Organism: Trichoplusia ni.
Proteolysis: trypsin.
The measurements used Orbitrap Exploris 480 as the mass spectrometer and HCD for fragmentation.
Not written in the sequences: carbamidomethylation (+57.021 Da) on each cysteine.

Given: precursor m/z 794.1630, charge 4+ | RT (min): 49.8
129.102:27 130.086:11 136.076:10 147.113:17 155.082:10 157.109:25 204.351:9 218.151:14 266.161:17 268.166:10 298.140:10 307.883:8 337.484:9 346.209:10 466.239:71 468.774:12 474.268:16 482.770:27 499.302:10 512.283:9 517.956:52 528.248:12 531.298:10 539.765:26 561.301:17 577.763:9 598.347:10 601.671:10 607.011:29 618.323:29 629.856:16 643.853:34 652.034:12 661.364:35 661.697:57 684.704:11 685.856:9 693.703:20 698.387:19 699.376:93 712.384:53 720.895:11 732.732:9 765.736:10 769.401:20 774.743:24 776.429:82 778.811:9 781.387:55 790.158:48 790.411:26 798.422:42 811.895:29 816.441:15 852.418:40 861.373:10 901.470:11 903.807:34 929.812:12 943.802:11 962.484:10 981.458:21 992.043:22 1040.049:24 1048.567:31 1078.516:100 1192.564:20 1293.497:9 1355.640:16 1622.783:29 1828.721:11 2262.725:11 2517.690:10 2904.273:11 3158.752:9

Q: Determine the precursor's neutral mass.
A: 3172.623 Da, i.e. (m/z − 1.00728) × 4.

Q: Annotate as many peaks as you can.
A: 147.113: y1; 218.151: y2; 346.209: y4; 474.268: y6; 561.301: y7; 618.323: y8; 781.387: y9; 852.418: y10; 981.458: y11; 1078.516: y12; 539.765: y12(2+); 1192.564: y13; 1622.783: y17; 811.895: y17(2+); 466.239: b4; 482.770: b9(2+); 531.298: b10(2+); 643.853: b12(2+); 712.384: b13(2+); 776.429: b14(2+); 517.956: b14(3+); 607.011: b17(3+); 661.364: b18(3+); 1048.567: b19(2+); 699.376: b19(3+); 774.743: b21(3+); 798.422: b22(3+); 962.484: b28(3+); 129.102: y1-H2O; 130.086: y1-NH3; 816.441: b15-NH3(2+); 1040.049: b19-NH3(2+); 155.082: internal PG; 266.161: internal HK; 268.166: internal PGL; 298.140: internal PEA; 136.076: Imm-Y; 661.697: b18(3+) isotope

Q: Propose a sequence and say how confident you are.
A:
* RPPDARASIPPQHKPGLYNPEAYGSGAGAAK (confidence 0.99)

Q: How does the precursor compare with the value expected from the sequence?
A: theoretical_mz=794.1614; error=+2.0 ppm.

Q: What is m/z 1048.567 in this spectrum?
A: For m/z 1048.567, the assignment is b19(2+): the first 19 residues (RPPDARASIPPQHKPGLYN), charge 2+.

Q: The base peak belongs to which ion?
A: The ion observed at m/z 1078.516 is y12. It represents the last 12 residues (PEAYGSGAGAAK), charge 1+.